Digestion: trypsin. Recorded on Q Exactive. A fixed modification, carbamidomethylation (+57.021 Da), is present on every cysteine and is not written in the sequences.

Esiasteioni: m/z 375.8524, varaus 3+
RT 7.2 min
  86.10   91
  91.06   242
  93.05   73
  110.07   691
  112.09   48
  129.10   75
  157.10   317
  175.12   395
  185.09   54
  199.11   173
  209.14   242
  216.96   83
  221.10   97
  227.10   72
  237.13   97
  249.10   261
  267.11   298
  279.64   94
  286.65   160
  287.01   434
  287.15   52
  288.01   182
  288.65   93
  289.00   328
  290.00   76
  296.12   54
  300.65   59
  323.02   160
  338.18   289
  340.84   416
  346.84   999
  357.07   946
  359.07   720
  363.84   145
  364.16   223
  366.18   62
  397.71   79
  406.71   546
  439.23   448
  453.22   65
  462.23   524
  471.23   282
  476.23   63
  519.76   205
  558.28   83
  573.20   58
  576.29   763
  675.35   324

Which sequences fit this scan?
SPEHVHTYR
ID confidence: very high

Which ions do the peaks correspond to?
- H immonium, 110.07
- R-NH3 immonium, 112.09
- a2, 157.10
- y1, 175.12
- b2, 185.09
- internal PE-CO, 199.11
- internal HV-CO, 209.14
- internal PE, 227.10
- internal HV, 237.13
- internal EH-H2O, 249.10
- internal EH, 267.11
- y4-H2O++, 279.64
- y4++, 288.65
- b3-H2O, 296.12
- y2, 338.18
- y8+++, 346.84
- internal PEH, 364.16
- internal EHV, 366.18
- y6-H2O++, 397.71
- y6++, 406.71
- y3, 439.23
- y7-H2O++, 462.23
- y7++, 471.23
- b8++, 476.23
- y8++, 519.76
- y4-H2O, 558.28
- y4, 576.29
- y5, 675.35